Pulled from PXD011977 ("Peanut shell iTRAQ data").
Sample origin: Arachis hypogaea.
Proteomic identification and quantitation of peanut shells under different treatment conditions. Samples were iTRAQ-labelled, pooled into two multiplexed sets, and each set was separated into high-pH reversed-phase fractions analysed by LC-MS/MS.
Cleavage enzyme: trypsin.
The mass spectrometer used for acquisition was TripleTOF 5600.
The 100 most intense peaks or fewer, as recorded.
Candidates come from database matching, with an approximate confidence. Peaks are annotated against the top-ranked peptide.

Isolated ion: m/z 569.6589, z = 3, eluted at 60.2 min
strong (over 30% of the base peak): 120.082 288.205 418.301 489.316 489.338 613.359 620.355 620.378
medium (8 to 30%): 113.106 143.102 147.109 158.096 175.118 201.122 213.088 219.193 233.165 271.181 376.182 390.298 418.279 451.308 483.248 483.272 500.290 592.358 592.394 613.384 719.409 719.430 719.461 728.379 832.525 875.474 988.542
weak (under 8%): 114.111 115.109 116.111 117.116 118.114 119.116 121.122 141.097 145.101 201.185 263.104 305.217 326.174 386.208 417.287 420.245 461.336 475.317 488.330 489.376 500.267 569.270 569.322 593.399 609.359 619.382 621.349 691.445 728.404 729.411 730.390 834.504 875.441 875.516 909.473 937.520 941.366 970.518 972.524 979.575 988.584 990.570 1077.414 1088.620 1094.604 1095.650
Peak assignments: reporter = 113.106, reporter = 114.111, reporter = 115.109, reporter = 116.111, reporter = 117.116, reporter = 118.114, reporter = 119.116, reporter = 121.122, y1-NH3 = 158.096, y1 = 175.118, internal PD = 213.088, internal FD = 263.104, y2-NH3 = 271.181, y2 = 288.205, tag ion = 305.217, internal DIP = 326.174, y3-NH3 = 386.208, a1 = 390.298, b1 = 418.301, a2 = 461.336, y4-NH3 = 483.248, b2 = 489.338, y4 = 500.290, a3 = 592.394, a3 13C = 593.399, y5 = 613.359, b3 = 620.378, b4 = 719.430, y6 = 728.404, b5 = 832.525, y7 = 875.474, y8-H2O = 970.518, y8 = 988.542, b7 = 1094.604
Sequences that fit:
- [iTRAQ8plex]-LAMVLFDIPDIR - very high
Formula: C72[13C]7H131N18[15N]O20S | Calculated mass: 1705.9744 Da | Precursor mass error: -11.4 ppm | Bonds covered: 10 of 11 | Organism: Arachis hypogaea | Measured neutral mass: 1705.955 Da | Order not fixed by the main ion series: P9-D10